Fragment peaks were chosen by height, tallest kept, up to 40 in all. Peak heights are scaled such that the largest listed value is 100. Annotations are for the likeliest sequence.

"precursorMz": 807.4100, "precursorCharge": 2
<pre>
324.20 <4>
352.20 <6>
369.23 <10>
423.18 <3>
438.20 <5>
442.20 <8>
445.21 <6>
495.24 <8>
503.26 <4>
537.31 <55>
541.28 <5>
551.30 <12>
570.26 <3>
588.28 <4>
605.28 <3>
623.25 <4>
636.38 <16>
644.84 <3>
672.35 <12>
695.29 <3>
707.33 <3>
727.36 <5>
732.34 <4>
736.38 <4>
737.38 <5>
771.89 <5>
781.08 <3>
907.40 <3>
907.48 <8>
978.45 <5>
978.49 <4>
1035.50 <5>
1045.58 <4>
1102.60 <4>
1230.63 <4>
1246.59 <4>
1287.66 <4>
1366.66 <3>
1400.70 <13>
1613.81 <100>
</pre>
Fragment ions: y3 = 369.23 | y5 = 537.31 | y6 = 636.38 | y9 = 907.48 | y11^2+ = 551.30 | y15^2+ = 672.35 | y16 = 1400.70 | y17^2+ = 736.38 | y18^2+ = 771.89 | b7 = 442.20 | b9 = 570.26 | b10 = 707.33 | b12 = 907.40 | b13 = 978.45 | y3-17 = 352.20 | y17-18^2+ = 727.36 | b8-18 = 495.24 | precursor = 1613.81
Likeliest peptide: AAAGGGGAGHEAAVPAPPR
Reliability: very high, 99%
Competing matches: none in contention
Mods: none; Calculated mass: 1612.8070 Da; Error: -1.0 ppm; Matched intensity: 76%; Bonds covered: 12 of 18; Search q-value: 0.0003; Protein's organism: Chlamydomonas reinhardtii; Observed mass: 1612.805 Da

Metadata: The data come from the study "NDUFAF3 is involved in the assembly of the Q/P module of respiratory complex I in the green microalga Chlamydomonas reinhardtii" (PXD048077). This one is from Chlamydomonas reinhardtii. Digestion protease: trypsin. Acquisition instrument: Q Exactive.